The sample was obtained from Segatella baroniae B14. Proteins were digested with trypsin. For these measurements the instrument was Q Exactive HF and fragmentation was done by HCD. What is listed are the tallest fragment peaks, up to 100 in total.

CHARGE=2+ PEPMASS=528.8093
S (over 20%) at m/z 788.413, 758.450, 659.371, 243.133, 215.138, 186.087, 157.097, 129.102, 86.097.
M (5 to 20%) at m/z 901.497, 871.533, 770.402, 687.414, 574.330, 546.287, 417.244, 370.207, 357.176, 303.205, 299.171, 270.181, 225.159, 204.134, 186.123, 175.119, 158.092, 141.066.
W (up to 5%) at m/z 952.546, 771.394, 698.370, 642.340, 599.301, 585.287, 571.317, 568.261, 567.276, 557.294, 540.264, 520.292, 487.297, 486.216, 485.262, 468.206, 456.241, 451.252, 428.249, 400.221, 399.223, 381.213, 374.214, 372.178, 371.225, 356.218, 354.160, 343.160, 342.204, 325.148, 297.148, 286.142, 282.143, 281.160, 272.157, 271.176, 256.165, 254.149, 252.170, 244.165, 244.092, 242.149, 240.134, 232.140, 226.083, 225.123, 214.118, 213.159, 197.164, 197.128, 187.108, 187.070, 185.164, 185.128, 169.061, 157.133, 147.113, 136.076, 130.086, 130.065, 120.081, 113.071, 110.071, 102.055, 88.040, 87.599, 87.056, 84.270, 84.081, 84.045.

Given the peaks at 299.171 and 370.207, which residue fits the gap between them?
The observed gap, 71.036, agrees with the residue mass of alanine (A), 71.037.

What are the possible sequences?
1. NAIAISLAAGR (prob. 0.99)

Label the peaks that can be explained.
175.119 y1, 232.140 y2, 374.214 y4, 487.297 y5, 574.330 y6, 687.414 y7, 758.450 y8, 871.533 y9, 186.087 b2, 299.171 b3, 370.207 b4, 169.061 b2-NH3, 281.160 b3-H2O, 282.143 b3-NH3, 87.056 a1, 158.092 a2, 271.176 a3, 520.292 parent-NH3^2+, 254.149 internal-AIS-H2O, 256.165 internal-AIA, 272.157 internal-AIS, 86.097 imm(L/I)

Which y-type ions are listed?
y1, y2, y4, y5, y6, y7, y8 and y9.

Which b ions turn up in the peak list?
b2, b3 and b4.

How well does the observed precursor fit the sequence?
Since the calculated m/z is 528.8116, the error works out to -4.4 ppm.

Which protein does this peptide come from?
alpha-L-rhamnosidase (PBR_1225, D8DV25), residues 230 to 240.